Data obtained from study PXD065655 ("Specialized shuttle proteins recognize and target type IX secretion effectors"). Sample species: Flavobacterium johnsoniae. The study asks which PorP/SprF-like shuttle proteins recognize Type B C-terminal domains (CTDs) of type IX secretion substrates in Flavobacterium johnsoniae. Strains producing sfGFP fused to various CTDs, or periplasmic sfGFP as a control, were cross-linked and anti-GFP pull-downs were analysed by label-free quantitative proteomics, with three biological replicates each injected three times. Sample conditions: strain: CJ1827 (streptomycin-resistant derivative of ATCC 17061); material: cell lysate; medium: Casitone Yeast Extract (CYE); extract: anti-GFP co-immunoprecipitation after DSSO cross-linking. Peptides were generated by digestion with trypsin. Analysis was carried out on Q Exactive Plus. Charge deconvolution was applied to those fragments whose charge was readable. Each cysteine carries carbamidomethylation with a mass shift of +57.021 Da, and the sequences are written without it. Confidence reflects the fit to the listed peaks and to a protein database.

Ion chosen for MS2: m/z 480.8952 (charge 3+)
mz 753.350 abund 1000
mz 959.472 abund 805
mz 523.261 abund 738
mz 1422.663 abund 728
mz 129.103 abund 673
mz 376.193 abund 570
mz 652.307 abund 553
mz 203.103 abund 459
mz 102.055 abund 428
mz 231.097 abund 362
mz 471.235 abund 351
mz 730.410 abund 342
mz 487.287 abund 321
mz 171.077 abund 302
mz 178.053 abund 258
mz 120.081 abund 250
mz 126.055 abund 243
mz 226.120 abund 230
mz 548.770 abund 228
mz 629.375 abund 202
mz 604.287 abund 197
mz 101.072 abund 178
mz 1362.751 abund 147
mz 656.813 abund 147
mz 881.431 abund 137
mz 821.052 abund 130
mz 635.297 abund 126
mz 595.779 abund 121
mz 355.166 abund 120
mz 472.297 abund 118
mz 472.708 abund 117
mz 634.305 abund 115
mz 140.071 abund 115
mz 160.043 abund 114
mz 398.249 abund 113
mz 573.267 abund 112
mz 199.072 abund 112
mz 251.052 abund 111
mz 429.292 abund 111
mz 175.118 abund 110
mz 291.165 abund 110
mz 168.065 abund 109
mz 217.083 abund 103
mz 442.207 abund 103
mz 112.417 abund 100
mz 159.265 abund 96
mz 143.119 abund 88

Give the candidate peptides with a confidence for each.
QSETNKTEFSNR (99%)

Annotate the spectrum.
101.07 a_1
102.06 imm E
120.08 imm F
175.12 y_1
199.07 b_2-NH3
376.19 y_3
523.26 y_4
548.77 y_9(2+)
604.29 y_10-H2O(2+)
652.31 y_5
656.81 y_11(2+)
753.35 y_6